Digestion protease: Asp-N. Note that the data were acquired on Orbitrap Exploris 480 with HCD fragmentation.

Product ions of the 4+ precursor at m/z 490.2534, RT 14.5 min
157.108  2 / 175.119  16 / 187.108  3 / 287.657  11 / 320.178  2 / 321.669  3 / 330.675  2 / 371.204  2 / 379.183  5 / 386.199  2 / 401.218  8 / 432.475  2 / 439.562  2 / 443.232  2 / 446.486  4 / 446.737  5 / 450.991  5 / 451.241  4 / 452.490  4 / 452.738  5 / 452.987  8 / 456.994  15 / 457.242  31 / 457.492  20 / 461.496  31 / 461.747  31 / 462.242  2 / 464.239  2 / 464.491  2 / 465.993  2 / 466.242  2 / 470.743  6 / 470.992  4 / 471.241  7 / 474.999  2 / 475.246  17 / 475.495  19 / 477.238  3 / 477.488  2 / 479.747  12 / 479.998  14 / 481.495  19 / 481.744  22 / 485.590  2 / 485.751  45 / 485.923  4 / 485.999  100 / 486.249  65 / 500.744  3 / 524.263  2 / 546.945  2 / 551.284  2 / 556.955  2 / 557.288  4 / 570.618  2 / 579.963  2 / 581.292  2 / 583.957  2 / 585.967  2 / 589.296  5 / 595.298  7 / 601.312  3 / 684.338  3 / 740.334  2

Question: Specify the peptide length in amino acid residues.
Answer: Residues: 15.

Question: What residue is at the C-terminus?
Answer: Arginine, symbol R.

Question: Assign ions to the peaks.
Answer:
  175.119 y1
  287.657 y4++
  320.178 y7+++
  401.218 y9+++
  439.562 y10+++
  461.496 y14++++
  371.204 b3
  321.669 b5++
  379.183 b6++
  443.232 b7++
  500.744 b8++
  386.199 b9+++
  595.298 b14+++
  157.108 y1-H2O
  740.334 b6-NH3
  684.338 b11-NH3++
  187.108 a2
  485.751 precursor-H2O++++
  485.999 precursor-NH3++++
  461.747 y14++++ isotope
  486.249 precursor-NH3++++ isotope

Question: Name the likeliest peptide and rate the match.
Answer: DVRDRDKDRVENRER
Estimated confidence: 0.99